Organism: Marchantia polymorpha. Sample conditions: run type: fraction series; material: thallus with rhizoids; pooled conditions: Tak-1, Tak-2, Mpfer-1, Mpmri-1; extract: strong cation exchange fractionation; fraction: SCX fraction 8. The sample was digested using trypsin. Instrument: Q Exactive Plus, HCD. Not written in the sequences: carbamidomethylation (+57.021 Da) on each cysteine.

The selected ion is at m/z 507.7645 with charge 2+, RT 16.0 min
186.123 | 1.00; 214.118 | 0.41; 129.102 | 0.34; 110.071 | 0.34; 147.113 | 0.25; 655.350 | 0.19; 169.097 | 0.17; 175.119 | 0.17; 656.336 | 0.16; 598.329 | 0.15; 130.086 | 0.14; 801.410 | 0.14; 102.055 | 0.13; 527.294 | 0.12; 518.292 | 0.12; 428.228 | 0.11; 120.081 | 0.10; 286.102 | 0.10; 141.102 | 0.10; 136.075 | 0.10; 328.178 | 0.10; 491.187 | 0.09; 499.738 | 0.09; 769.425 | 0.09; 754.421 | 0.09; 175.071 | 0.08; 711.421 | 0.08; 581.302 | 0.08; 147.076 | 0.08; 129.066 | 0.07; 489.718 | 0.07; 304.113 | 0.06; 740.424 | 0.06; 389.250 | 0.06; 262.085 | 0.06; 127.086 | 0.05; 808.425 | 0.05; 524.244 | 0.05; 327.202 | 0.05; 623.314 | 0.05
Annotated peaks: 102.06 -> E immonium; 110.07 -> H immonium; 129.10 -> y1-H2O; 130.09 -> y1-NH3; 147.08 -> a2; 147.11 -> y1; 175.07 -> b2; 286.10 -> b3-H2O; 304.11 -> b3; 428.23 -> y4; 581.30 -> y6-NH3; 598.33 -> y6; 711.42 -> y7
Possible identities:
1. SSELGIHGSK, secure, 99%
Modified residues: none
Precursor mass error: +0.3 ppm
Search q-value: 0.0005
Source protein: PH domain-containing protein (AXG93_3437s1080, A0A176VZ43)
Organism: Marchantia polymorpha
Observed mass: 1013.514 Da
Order not shown by the fragments: G5-I6, H7-S9